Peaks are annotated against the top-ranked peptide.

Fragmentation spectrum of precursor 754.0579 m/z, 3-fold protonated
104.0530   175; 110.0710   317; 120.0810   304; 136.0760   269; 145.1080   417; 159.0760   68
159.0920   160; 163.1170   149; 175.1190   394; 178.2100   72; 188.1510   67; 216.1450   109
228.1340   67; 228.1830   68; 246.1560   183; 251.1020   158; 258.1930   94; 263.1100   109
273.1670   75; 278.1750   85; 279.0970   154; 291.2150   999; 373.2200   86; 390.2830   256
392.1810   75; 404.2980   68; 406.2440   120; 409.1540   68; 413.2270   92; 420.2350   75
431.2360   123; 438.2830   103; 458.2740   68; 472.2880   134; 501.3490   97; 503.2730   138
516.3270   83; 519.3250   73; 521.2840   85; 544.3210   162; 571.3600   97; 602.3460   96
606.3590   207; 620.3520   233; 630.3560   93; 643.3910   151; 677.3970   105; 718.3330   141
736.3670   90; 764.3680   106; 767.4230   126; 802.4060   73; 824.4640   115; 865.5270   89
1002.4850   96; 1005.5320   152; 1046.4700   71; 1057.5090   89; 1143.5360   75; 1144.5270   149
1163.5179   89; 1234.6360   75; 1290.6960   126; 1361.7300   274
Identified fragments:
y(1): 291.22
y(2): 406.24
y(3): 519.33
y(4): 606.36
y(8): 1005.53
y(8)(2+): 503.27
b(1): 273.17
b(2): 420.24
b(3): 521.28
b(4): 620.35
b(5): 767.42
b(4)-H2O: 602.35
imm F: 120.08
cleaved tag: 145.11
Best match: (+144.10)-QFTVFNC(+57.02)TLPSNTSIDK(+144.10), firm, 99%
Modified residues: an iTRAQ 4-plex tag on the N-terminus, carbamidomethylation on C7 and an iTRAQ 4-plex tag on K17
Chemical formula: C94[13C]6H158N24[15N]2O31S
Monoisotopic mass: 2259.1449 Da
Matched intensity: 33%
Bonds covered: 10 of 16
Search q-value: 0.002
Protein: Dynein axonemal heavy chain 8 (Dnah8, Q91XQ0)
Organism: Mus musculus
Measured neutral mass: 2259.152 Da
Order taken from the database: N6-L9, P10-T13

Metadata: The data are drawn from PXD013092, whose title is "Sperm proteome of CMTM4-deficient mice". The biological source of the sample is Mus musculus. Sample details: material: sperm; itraq mix: Cmtm4 knockout and wild type. Digestion of the proteins employed trypsin. Instrument: Q Exactive.